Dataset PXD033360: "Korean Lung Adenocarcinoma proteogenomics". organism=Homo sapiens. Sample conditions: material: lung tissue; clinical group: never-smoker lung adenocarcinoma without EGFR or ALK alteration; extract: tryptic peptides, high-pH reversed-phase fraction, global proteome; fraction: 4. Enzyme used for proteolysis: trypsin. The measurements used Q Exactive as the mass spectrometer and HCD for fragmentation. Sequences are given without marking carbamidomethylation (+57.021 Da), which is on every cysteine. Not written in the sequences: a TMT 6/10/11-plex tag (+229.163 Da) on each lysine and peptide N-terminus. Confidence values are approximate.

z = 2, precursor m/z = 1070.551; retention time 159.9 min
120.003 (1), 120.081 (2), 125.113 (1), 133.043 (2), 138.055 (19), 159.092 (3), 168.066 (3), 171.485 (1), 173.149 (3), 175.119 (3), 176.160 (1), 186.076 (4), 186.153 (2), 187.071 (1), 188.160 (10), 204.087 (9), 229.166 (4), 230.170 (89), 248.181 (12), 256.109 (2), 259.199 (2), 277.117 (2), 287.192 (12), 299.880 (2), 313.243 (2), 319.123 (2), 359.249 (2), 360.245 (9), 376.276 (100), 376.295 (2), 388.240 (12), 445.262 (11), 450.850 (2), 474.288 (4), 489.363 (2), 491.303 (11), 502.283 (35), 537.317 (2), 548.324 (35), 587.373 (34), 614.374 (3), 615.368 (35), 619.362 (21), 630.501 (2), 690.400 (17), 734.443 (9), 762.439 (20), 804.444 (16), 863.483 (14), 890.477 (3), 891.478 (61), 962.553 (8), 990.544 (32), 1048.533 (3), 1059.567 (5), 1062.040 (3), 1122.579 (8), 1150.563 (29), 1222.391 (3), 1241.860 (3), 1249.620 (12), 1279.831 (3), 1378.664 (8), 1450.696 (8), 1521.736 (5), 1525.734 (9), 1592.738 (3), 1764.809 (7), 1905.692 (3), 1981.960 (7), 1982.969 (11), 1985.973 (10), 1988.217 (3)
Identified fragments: 120.081 [imm(F)], 133.043 [imm(C(cam))], 159.092 [imm(W)], 230.170 [intact tag], 259.199 [a1], 277.117 [internal-FE], 287.192 [b1], 359.249 [y1-NH3], 360.245 [a2], 376.276 [y1], 388.240 [b2], 445.262 [b3], 474.288 [a4], 491.303 [y2], 502.283 [b4], 548.324 [y3], 587.373 [a5], 615.368 [b5], 619.362 [y4], 690.400 [y5], 734.443 [a6], 762.439 [b6], 804.444 [y6], 863.483 [a7], 891.478 [b7], 962.553 [a8], 990.544 [b8], 1062.040 [parent-NH3++], 1249.620 [y9], 1378.664 [y10], 1450.696 [b11], 1521.736 [b12], 1525.734 [y11], 1764.809 [b15]
Proposed sequence: GTGGIFEVCWNAAGDK
Certainty: 0.99
Share of listed intensity explained: 77% | Cleavages seen: 14 of 15 | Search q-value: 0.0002 | Source protein: F-box-like/WD repeat-containing protein TBL1XR1 (TBL1XR1, Q9BZK7) | Residues: 482-497 | Order taken from the database: C9-W10